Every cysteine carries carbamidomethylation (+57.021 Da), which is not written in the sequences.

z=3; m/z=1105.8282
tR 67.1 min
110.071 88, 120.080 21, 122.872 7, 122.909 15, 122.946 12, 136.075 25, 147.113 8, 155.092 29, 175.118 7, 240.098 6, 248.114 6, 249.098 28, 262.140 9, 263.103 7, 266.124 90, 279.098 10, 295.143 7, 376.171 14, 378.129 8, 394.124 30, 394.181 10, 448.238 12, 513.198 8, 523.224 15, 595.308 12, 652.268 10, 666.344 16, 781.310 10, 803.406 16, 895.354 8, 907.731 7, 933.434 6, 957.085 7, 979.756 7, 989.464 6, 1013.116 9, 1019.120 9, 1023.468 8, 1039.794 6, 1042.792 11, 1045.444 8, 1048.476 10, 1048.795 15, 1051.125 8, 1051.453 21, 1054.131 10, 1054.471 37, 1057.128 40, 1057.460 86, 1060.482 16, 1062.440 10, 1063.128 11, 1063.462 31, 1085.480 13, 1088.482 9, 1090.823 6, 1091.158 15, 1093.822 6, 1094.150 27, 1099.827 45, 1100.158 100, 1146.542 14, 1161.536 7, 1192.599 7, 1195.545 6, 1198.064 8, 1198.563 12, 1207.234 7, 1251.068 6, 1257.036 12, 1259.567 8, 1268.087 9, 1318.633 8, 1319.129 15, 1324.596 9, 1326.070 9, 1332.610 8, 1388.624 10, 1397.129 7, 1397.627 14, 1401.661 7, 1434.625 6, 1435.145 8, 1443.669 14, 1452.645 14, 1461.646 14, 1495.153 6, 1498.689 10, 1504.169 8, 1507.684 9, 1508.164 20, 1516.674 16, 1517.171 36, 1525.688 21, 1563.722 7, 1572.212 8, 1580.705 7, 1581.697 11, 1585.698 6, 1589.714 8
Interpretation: HQQEEENEGGSILSGFTLEFLEHAFSVDK plus a calcium ion in place of two protons (+37.947 Da), site not determined
Certainty: fairly high
Runners-up: none
Protein match: Glycinin G1 (GY1, P04776)
Residues: 209-237
Fragment assignments:
ion	m/z
imm H	110.071
imm F	120.080
y1	147.113
b2-H2O	248.114
b2-NH3	249.098
y2	262.140
b2	266.124
b3-H2O	376.171
b3	394.181
y4	448.238
b4	523.224
y5	595.308
b5	652.268
y6	666.344
b6	781.310
y7	803.406
b7	895.354
y17^2	989.464
b19^2	1062.440
precursor-H2O^3	1099.827
precursor-NH3^3	1100.158
y21^2	1146.542
y10	1192.599
b22^2	1257.036
y23-NH3^2	1259.567
y23^2	1268.087
y24^2	1332.610
y25-NH3^2	1388.624
y25^2	1397.129
y25^2 isotope	1397.627
b25^2	1434.625
y26-H2O^2	1452.645
y26^2	1461.646
y27-H2O^2	1516.674
y27-NH3^2	1517.171
y27^2	1525.688
y28-H2O^2	1580.705
y28^2	1589.714

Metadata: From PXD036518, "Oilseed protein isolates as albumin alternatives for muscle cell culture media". Alkaline extraction (pH 12.5), acid precipitation (pH 4.5), resolubilization at pH 7.2, 3 kDa ultrafiltration; DTT/IAA, S-trap trypsin digestion; nanoLC C18 100-min gradient, Orbitrap Exploris 480 DDA. Experimental condition: organism: Glycine max; material: soybean protein isolate; extract: alkaline extraction, acid precipitation, soluble at pH 7.2, ultrafiltration 3 kDa. Digestion of the proteins employed trypsin. Note that the data were acquired on Orbitrap Exploris 480 with HCD fragmentation.